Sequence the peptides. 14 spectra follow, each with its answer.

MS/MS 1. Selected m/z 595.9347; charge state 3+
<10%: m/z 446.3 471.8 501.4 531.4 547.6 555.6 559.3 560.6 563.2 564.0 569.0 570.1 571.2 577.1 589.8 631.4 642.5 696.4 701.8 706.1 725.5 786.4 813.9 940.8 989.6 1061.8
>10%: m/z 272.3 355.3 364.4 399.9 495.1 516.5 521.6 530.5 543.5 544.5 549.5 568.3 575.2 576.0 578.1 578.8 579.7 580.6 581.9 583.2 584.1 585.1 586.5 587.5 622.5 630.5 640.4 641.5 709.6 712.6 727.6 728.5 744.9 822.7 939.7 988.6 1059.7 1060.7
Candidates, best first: {"AADDQKDDEAPSPPSSR": 0.99}
Monoisotopic mass: 1784.7813 Da
Taxon: Selaginella moellendorffii
Precursor neutral mass: 1784.782 Da
Fragment matches:
y5++ 272.3
y7++ 364.4
y8++ 399.9
y4 446.3
b9++ 495.1
b5 501.4
b10-H2O++ or y10++ 521.6
b10++ 530.5
y5 543.5
y5 M+1 544.5
b11++ 578.8
y11++ 579.7
b12++ 622.5
y6 630.5
y7-H2O 709.6
y7 727.6
y7 M+1 728.5
y15++ 822.7
b9 988.6
b9 M+1 989.6
b10 1059.7
b10 M+1 1060.7

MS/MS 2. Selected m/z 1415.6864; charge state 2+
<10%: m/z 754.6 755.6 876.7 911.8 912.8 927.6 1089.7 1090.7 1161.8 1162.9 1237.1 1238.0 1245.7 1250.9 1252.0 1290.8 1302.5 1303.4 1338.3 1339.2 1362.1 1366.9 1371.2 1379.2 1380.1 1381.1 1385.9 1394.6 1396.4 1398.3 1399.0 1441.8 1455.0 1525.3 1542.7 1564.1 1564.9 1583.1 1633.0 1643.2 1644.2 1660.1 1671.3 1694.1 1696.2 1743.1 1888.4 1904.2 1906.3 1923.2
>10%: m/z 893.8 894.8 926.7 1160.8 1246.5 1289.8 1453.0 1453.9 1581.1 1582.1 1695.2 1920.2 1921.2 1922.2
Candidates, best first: {"GVAIGNGLTQPEIQYEAYGDYALEMK": 0.90}
Monoisotopic mass: 2829.3531 Da
Precursor neutral mass: 2829.358 Da
Fragment matches:
y6 754.6
a9 755.6
b10-H2O 893.8
b10-NH3 894.8
b10 911.8
y8 926.7
y8 M+1 927.6
y9 1089.7
y9 M+1 1090.7
y10 1160.8
y10 M+1 1161.8
b13 1250.9
y11 1289.8
y11 M+1 1290.8
y23++ 1302.5
b14-NH3 1362.1
y12 1453.0
y13 1581.1
y13 M+1 1582.1
a16 1643.2
y14 1694.1
y16 1920.2
y16 M+1 1921.2

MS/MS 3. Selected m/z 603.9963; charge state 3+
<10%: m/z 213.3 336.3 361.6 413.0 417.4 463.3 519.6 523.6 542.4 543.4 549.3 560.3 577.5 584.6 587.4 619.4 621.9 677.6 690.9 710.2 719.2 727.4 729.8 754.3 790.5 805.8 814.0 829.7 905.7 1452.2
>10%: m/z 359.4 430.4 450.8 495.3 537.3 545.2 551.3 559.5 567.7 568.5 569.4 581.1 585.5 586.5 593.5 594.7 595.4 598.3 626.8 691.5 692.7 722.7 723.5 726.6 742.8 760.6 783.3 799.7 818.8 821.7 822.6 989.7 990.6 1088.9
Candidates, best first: {"LVGVDYLSAAVYEALAR": 0.90}
Monoisotopic mass: 1808.9672 Da
Precursor neutral mass: 1808.967 Da
Fragment matches:
b2 213.3
y3 359.4
y4 430.4
b9-H2O++ 450.8
b10++ 495.3
y5-NH3 542.4
b11++ 545.2
y5 559.5
y5 M+1 560.3
precursor-H2O+++ 598.3
a6 619.4
b12++ 626.8
b13++ 690.9
y6 722.7
y6 M+1 723.5
b14++ 726.6
b7 760.6
b15++ 783.3
y15-H2O++ 790.5
y15++ 799.7
b16++ 818.8
y7 821.7
b10 989.7
b10 M+1 990.6

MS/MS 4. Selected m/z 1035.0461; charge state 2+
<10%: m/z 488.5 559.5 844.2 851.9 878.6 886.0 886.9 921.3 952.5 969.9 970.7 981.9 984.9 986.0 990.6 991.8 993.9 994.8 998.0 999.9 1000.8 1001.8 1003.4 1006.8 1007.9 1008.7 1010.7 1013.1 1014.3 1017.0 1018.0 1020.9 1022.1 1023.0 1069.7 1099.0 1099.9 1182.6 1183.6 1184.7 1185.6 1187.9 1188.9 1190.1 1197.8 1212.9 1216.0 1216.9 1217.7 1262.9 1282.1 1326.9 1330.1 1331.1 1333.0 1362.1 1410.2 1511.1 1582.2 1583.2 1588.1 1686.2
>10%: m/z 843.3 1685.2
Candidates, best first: {"VEGVPPEVYVGSILAAPDEK": 0.99}
Monoisotopic mass: 2068.0728 Da
Taxon: Selaginella moellendorffii
Precursor neutral mass: 2068.078 Da
Fragment matches:
y4 488.5
y16++ 843.3
y18++ 921.3
y10 1000.8
y10 M+1 1001.8
y11 1099.9
y12 1262.9
b13 1326.9
b15 1511.1
b16 1582.2
b16 M+1 1583.2
y16 1685.2
y16 M+1 1686.2

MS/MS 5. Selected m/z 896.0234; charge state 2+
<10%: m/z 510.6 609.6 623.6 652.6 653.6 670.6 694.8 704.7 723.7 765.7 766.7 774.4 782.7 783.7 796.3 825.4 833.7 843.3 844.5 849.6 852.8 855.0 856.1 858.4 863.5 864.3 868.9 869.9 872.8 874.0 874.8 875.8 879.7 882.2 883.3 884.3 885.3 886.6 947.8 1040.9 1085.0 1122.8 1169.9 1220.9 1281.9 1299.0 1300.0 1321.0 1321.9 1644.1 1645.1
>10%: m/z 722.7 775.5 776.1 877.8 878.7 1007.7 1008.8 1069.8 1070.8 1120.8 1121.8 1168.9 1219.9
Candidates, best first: {"LSPVILVPGAGGNQLEVK": 0.90}
Monoisotopic mass: 1790.0302 Da
Precursor neutral mass: 1790.032 Da
Fragment matches:
b5 510.6
b6 623.6
a7 694.8
b7-H2O 704.7
b7 722.7
b7 M+1 723.7
y16++ 796.3
y8 844.5
b10 947.8
y11 1069.8
y11 M+1 1070.8
y12 1168.9
y12 M+1 1169.9
y13 1281.9
b17 1645.1

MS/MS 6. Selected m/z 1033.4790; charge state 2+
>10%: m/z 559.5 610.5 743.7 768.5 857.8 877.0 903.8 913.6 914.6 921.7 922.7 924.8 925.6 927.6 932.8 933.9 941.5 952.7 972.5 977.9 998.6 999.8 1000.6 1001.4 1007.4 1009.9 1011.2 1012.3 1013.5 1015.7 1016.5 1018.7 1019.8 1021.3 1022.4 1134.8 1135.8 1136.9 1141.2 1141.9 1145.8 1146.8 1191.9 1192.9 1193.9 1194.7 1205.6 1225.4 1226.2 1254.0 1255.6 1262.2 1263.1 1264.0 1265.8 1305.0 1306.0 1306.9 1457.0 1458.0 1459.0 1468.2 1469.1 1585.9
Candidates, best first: {"GFYIEPTIFADVEDYMR": 0.90}
Monoisotopic mass: 2064.9503 Da
Precursor neutral mass: 2064.943 Da
Fragment matches:
b5 610.5
y7 927.6
y8 998.6
y9 1145.8
y9 M+1 1146.8
y12 1457.0
y12 M+1 1458.0
y13 1585.9

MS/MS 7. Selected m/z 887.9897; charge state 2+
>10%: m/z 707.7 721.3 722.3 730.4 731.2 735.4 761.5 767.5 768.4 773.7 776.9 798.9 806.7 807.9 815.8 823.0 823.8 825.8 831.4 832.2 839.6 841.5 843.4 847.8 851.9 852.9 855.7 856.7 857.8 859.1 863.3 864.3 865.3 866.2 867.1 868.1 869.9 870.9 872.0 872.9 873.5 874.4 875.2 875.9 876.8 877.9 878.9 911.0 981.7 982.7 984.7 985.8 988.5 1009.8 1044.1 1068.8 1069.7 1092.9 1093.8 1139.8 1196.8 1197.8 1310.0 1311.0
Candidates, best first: {"IPVGVLGASGYTGSEVIR": 0.90}
Monoisotopic mass: 1773.9625 Da
Precursor neutral mass: 1773.965 Da
Fragment matches:
b8 707.7
y9 981.7
y9 M+1 982.7
y10 1068.8
y10 M+1 1069.7
y11 1139.8
y12 1196.8
y12 M+1 1197.8
y13 1310.0
y13 M+1 1311.0

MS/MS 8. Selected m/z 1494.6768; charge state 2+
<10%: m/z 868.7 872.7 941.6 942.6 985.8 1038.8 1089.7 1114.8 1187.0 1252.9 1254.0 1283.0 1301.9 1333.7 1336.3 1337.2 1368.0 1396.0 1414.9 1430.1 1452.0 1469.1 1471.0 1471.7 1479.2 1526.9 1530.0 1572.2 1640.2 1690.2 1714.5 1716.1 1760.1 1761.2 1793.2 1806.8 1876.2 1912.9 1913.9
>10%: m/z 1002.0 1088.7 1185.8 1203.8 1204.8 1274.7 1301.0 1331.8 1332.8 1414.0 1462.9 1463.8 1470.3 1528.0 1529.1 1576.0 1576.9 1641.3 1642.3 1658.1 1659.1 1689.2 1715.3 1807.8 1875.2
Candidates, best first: {"SWIAEDALVEDALLMGADFYETDEER": 0.90}
Monoisotopic mass: 2987.3382 Da
Taxon: Selaginella moellendorffii
Precursor neutral mass: 2987.339 Da
Fragment matches:
b8-H2O 868.7
y7 941.6
y7 M+1 942.6
b9 985.8
y8 1088.7
y8 M+1 1089.7
b10 1114.8
y9 1203.8
y9 M+1 1204.8
y10 1274.7
b12-H2O 1283.0
b12 1301.0
y11 1331.8
y11 M+1 1332.8
b13-H2O 1396.0
b13 1414.0
b13 M+1 1414.9
y12 1462.9
y12 M+1 1463.8
b14 1526.9
y13 1576.0
y13 M+1 1576.9
b15 1658.1
b15 M+1 1659.1
y14 1689.2
y14 M+1 1690.2
y15 1760.1
y15 M+1 1761.2
y16 1875.2
y16 M+1 1876.2

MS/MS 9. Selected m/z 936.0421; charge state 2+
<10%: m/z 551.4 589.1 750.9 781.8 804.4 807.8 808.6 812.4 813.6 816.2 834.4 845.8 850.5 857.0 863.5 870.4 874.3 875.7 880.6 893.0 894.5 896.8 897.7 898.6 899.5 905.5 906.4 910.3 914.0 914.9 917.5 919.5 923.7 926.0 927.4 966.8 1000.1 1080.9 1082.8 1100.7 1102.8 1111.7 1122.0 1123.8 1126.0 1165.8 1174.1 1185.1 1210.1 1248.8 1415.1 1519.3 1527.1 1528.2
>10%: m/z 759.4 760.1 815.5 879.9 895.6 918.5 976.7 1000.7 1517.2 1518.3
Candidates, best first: {"[Acetyl]-AQLPPLENAPINLIGLR": 0.99}
Monoisotopic mass: 1870.0676 Da
Precursor neutral mass: 1870.070 Da
Fragment matches:
y14++ 759.4
y15++ 815.5
y16++ 879.9
y8 895.6
y8 M+1 896.8
b8 905.5
y9 966.8
b9 976.7
y10 1080.9
y14 1517.2
y14 M+1 1518.3
b14 1527.1

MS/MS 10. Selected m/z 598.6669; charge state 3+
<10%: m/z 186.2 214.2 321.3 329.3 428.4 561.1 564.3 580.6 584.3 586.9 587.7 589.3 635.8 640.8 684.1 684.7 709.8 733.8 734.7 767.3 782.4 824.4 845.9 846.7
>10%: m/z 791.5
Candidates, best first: {"NVDVSLNQSVLHSLIR": 0.90}
Monoisotopic mass: 1792.9795 Da
Precursor neutral mass: 1792.979 Da
Fragment matches:
y10++ 584.3
y11++ 640.8
y12++ 684.1
y13++ 733.8

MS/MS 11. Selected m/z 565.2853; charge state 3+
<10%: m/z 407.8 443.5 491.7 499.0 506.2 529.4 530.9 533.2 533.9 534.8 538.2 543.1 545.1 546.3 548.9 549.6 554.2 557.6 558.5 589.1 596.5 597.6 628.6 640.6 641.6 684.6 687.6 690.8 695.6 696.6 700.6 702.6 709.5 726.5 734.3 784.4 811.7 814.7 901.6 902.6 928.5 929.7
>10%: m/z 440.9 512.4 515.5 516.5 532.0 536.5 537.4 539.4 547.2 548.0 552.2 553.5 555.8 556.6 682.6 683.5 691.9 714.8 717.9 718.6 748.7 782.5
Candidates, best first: {"TPDVSAIHADQSPDLK": 0.90}
Monoisotopic mass: 1692.8319 Da
Precursor neutral mass: 1692.834 Da
Fragment matches:
y9++ 506.2
y15+++ 532.0
y12++ 641.6
b14++ 717.9
y14++ 748.7
y7-H2O 784.4

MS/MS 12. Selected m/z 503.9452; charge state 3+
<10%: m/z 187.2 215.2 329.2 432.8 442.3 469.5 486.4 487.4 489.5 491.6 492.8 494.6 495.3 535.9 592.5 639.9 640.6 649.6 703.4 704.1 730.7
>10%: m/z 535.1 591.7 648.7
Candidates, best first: {"DVNLSPAILGAFHR": 0.90}
Monoisotopic mass: 1508.8100 Da
Precursor neutral mass: 1508.814 Da
Fragment matches:
a2 187.2
b2 215.2
b3 329.2
y12+++ 432.8
y9++ 491.6
y10++ 535.1
y11++ 591.7
y12++ 648.7

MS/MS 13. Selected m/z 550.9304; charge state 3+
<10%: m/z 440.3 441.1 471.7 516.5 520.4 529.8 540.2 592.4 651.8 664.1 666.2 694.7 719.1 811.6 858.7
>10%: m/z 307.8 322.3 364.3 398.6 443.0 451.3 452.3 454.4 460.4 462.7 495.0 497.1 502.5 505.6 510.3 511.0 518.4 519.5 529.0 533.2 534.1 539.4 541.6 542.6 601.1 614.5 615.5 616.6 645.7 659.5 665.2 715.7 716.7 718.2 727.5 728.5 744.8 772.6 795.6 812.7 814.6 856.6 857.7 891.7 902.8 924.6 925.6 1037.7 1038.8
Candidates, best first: {"DTNDHVLELYEFR": 0.99}
Monoisotopic mass: 1649.7686 Da
Taxon: Selaginella moellendorffii
Precursor neutral mass: 1649.769 Da
Fragment matches:
y4++ 307.8
y2 322.3
y5++ 364.3
b7++ 398.6
y3 451.3
y3 M+1 452.3
b9++ 519.5
b10++ 601.1
y4 614.5
y4 M+1 615.5
y11++ 718.2
y5 727.5
y5 M+1 728.5
b7 795.6
y6 856.6
b8 924.6
b8 M+1 925.6
b9 1037.7
b9 M+1 1038.8

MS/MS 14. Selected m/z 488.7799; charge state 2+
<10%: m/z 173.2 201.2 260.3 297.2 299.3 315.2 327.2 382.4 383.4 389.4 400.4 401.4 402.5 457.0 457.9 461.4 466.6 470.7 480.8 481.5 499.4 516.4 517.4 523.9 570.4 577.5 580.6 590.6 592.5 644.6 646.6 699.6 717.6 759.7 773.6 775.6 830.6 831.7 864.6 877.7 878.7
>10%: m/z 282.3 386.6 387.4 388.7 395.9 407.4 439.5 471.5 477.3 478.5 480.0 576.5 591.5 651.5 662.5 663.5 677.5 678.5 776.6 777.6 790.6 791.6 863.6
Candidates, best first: {"VSQALAM[Oxidation]LK": 0.99}
Monoisotopic mass: 975.5423 Da
Precursor neutral mass: 975.545 Da
Fragment matches:
y2 260.3
y3-H2O 389.4
y7++ 395.9
y3 407.4
y8++ 439.5
y4-NH3 461.4
a5 471.5
y4 478.5
precursor-H2O++ 480.0
b5-H2O 481.5
b5 499.4
b6 570.4
y5 591.5
y5 M+1 592.5
y6-H2O 644.6
y6 662.5
y6 M+1 663.5
b7-H2O 699.6
b7 717.6
y7-NH3 773.6
y7 790.6
y7 M+1 791.6
b8 830.6
b8 M+1 831.7
y8 877.7
y8 M+1 878.7

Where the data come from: The sample was obtained from Selaginella moellendorffii. Protein cleavage by trypsin. The experiment used Orbitrap Fusion Lumos as its mass spectrometer. Fragments were measured at unit resolution, so match them within 0.5 m/z.